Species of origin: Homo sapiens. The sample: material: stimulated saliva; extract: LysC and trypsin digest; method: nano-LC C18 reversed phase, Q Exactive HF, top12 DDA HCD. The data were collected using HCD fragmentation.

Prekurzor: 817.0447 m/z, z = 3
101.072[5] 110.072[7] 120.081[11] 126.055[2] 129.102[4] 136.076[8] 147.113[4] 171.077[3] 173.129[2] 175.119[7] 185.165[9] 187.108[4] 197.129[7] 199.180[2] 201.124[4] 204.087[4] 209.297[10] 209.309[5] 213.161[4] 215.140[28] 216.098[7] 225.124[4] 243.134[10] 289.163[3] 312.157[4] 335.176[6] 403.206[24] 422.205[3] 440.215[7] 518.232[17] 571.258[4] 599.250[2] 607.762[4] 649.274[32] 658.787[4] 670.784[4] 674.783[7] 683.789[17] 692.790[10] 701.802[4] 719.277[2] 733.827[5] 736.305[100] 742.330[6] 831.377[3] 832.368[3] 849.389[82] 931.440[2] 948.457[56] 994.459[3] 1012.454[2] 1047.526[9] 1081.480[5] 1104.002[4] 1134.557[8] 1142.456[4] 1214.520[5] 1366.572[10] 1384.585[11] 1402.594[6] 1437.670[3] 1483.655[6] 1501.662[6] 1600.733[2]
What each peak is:
175.119	y1 +R
289.163	y2 +N
403.206	y3 +N
518.232	y4 +D
649.274	y5 +M
736.305	y6 +S
849.389	y7 +L
948.457	y8 +V
1047.526	y9 +V
1134.557	y10 +S
1437.670	y13 +SDT
1104.002	y20^2
243.134	b2 +EL
1012.454	b9
1214.520	b11 +SD
607.762	b11^2
1402.594	b13 +TS
701.802	b13^2
1501.662	b14 +V
1600.733	b15 +V
719.277	y6-NH3
831.377	y7-H2O
832.368	y7-NH3
931.440	y8-NH3
225.124	b2-H2O
312.157	b3-H2O
440.215	b4-H2O
571.258	b5-H2O
1081.480	b10-H2O
599.250	b11-NH3^2
1384.585	b13-H2O
692.790	b13-H2O^2
1483.655	b14-H2O
742.330	b14-H2O^2
215.140	a2
173.129	internal-LS-CO
185.165	internal-VL-CO
187.108	internal-SV
201.124	internal-LS
213.161	internal-VL
216.098	internal-SQ
101.072	imm Q
110.072	imm H
Rank 1: ELSQMQSHASDTSVVLSMDNNR, 99%
Modified residues: none
Chemical formula: C97H161N31O39S2
Calculated monoisotopic mass: 2448.1009 Da
Error: +4.6 ppm
Share of listed intensity explained: 81%
Backbone bonds with an ion: 13 of 21
From protein: Keratin, type II cytoskeletal 2 oral (KRT76, Q01546)
Species: Homo sapiens
Order not fixed by the main ion series: E1-L2, S3-A9, S10-D11